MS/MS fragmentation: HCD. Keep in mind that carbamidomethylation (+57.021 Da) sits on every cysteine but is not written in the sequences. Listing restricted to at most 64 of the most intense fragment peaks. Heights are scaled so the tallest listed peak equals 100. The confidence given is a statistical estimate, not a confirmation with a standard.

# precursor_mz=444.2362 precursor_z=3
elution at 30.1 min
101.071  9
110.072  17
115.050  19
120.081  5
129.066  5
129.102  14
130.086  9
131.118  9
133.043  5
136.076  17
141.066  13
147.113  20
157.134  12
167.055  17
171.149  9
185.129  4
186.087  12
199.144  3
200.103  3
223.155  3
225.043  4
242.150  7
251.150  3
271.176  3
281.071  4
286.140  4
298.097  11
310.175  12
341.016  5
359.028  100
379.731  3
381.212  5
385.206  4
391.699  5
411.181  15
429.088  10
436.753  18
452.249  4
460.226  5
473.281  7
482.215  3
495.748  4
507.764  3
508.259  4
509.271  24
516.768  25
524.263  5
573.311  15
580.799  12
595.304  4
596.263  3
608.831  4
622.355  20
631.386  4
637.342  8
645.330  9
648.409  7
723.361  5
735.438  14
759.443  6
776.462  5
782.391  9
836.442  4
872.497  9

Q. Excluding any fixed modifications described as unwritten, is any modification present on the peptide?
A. No, none.

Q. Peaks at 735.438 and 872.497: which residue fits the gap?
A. Peak-to-peak difference 137.059; matches histidine (H), residue mass 137.059.

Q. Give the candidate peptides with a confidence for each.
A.
* GGALCHILGAAYK (very high, 99%)

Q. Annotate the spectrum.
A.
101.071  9 int GA-CO
110.072  17 imm H
115.050  19 b2
120.081  5 n/a
129.066  5 int GA
129.102  14 y1-H2O
130.086  9 y1-NH3
131.118  9 n/a
133.043  5 imm C(cam)
136.076  17 imm Y
141.066  13 n/a
147.113  20 y1
157.134  12 int AL-CO
167.055  17 n/a
171.149  9 n/a
185.129  4 int AL
186.087  12 b3
199.144  3 n/a
200.103  3 int GAA
223.155  3 int HI-CO
225.043  4 n/a
242.150  7 int GAL
251.150  3 int HI
271.176  3 n/a
281.071  4 n/a
286.140  4 n/a
298.097  11 int CH
310.175  12 y2
341.016  5 n/a
359.028  100 n/a
379.731  3 n/a
381.212  5 y3
385.206  4 n/a
391.699  5 n/a
411.181  15 int LCH
429.088  10 n/a
436.753  18 y8++
452.249  4 y4
460.226  5 n/a
473.281  7 n/a
482.215  3 int ALCH
495.748  4 n/a
507.764  3 n/a
508.259  4 y9-NH3++
509.271  24 y5
516.768  25 y9++
524.263  5 int LCHI
573.311  15 y10++
580.799  12 n/a
595.304  4 n/a
596.263  3 b6
608.831  4 y11++
622.355  20 y6
631.386  4 n/a
637.342  8 y12++
645.330  9 n/a
648.409  7 n/a
723.361  5 n/a
735.438  14 y7
759.443  6 n/a
776.462  5 n/a
782.391  9 n/a
836.442  4 n/a
872.497  9 y8

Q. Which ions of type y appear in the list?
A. y1, y2, y3, y4, y5, y6, y7, y8, y9, y10, y11 and y12.